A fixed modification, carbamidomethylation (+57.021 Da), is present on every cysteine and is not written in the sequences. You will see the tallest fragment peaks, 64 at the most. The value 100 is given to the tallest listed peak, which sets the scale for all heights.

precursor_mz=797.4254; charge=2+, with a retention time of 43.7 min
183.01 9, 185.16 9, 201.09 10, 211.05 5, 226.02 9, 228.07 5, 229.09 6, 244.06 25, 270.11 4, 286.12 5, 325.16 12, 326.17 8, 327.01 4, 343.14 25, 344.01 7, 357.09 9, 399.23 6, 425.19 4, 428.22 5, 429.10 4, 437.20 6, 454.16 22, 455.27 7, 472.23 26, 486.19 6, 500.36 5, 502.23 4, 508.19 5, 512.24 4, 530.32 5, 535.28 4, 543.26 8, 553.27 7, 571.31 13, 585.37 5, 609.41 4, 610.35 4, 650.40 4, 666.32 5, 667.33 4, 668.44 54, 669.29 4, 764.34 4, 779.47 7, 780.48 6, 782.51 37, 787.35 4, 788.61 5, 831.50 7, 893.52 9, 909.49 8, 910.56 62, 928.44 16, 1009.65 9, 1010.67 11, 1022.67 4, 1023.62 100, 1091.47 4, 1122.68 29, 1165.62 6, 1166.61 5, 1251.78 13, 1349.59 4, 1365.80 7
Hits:
#1 EVNEVIQNPATITR[+10.0083] (0.99)
Formula: C61[13C]6H114N16[15N]4O24
Precursor error: -2.2 ppm
Matched intensity: 66%
Backbone bonds with an ion: 11 of 13
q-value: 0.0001
From protein: E3 ubiquitin-protein ligase ARIH1 (ARIH1, Q9Y4X5)
Measured neutral mass: 1592.836 Da
Order not shown by the fragments: E1-V2, P9-A10
Matched peaks:
mz,ion
185.16,y1
201.09,a2
211.05,b2-H2O
229.09,b2
286.12,y2
325.16,b3-H2O
343.14,b3
399.23,y3
454.16,b4-H2O
472.23,b4
500.36,y4
543.26,a5
571.31,b5 or y5
650.40,y6-H2O
666.32,b6-H2O
668.44,y6
669.29,y6 iso1
782.51,y7
788.61,precursor-H2O 2+
893.52,y8-NH3
909.49,b8-NH3
910.56,y8
1023.62,y9
1122.68,y10
1251.78,y11
1365.80,y12

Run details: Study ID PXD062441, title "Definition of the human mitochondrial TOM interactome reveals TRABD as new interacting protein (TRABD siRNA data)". The biological source of the sample is Homo sapiens. Protein digestion was performed with trypsin. Instrument = Orbitrap Ascend; fragmentation = HCD. Fragment masses are of low resolution, good to about 0.5 m/z.